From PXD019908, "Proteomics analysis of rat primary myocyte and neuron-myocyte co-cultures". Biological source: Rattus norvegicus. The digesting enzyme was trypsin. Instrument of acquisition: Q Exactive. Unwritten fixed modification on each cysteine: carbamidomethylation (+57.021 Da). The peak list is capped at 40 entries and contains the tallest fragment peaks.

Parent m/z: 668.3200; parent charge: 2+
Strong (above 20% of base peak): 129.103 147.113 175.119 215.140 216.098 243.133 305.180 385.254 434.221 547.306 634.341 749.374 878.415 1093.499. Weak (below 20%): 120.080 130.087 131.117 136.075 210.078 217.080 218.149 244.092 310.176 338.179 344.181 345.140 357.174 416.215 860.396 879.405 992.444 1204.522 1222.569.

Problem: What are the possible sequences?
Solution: IETNEN(deam)SLESAK [99%]

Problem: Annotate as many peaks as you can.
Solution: 129.10 = y_1-H2O+; 130.09 = y_1-NH3+; 147.11 = y_1+; 215.14 = a_2+; 216.10 = internal-TN; 217.08 = internal-ES; 218.15 = y_2+; 243.13 = b_2+; 244.09 = internal-NE; 305.18 = y_3+; 344.18 = b_3+; 345.14 = internal-ETN; 416.22 = y_4-H2O+; 434.22 = y_4+; 547.31 = y_5+; 634.34 = y_6+; 749.37 = y_7+; 860.40 = y_8-H2O+; 878.42 = y_8+; 992.44 = y_9+; 1093.50 = y_10+; 1204.52 = y_11-H2O+

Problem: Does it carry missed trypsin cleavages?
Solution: No missed cleavages.

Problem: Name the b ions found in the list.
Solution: b2 and b3.

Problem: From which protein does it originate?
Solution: Cytoskeleton-associated protein 4 (Ckap4, D3ZH41), residues 540 to 551.